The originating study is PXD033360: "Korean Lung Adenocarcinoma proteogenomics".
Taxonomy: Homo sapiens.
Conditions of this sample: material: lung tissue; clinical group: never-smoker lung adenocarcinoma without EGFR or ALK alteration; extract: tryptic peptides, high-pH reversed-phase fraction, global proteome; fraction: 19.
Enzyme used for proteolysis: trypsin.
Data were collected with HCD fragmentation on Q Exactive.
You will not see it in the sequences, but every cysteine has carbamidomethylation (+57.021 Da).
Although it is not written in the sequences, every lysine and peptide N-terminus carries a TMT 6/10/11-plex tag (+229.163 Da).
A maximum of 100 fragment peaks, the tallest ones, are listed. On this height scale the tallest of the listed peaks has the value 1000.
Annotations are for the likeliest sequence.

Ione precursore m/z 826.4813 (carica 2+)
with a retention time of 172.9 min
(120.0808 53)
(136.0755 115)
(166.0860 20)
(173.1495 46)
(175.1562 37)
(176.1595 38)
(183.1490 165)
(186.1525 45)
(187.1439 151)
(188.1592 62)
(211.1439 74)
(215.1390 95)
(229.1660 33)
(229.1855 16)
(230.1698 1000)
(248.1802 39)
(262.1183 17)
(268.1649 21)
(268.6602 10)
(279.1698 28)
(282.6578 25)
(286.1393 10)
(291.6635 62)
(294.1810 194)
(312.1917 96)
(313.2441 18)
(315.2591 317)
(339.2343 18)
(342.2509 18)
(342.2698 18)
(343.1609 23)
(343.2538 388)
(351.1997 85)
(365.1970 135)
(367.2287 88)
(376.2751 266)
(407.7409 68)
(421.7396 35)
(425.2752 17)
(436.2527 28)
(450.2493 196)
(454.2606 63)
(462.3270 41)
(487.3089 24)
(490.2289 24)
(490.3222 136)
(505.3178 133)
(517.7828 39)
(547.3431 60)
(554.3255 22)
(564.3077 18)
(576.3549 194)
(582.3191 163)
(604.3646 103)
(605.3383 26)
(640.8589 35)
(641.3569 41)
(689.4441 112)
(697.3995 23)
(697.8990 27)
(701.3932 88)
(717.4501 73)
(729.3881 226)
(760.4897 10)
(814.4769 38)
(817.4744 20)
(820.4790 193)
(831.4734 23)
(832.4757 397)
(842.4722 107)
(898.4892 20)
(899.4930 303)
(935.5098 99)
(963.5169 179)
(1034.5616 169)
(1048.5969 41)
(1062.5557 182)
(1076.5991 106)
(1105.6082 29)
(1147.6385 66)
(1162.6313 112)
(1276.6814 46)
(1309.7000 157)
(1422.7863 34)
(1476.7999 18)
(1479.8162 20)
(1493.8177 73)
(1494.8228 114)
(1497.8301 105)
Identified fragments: y1 (376.28); y2 (505.32); y3 (576.35); y4 (689.44); y5 (820.48); y6 (935.51); y7 (1048.60); y8 (1105.61); y9 (1162.63); y10 (1309.70); b1 (343.25); b2 (490.32); b3 (547.34); b4 (604.36); b5 (717.45); b6 (832.48); b7 (963.52); b8 (1076.60); b9 (1147.64); b10 (1276.68); y2-H2O (487.31); a1 (315.26); a2 (462.33); precursor-H2O++ (817.47); internal FGG (262.12); internal GLD (286.14); internal GGLD (343.16); imm F (120.08); tag ion (230.17)
Matches:
  IFGGLDMLAEK, probability 0.99
Monoisotopic mass: 1650.9421 Da | Precursor error: +3.6 ppm | Matched intensity: 52% | Backbone bonds with an ion: 10 of 10 | Species: Homo sapiens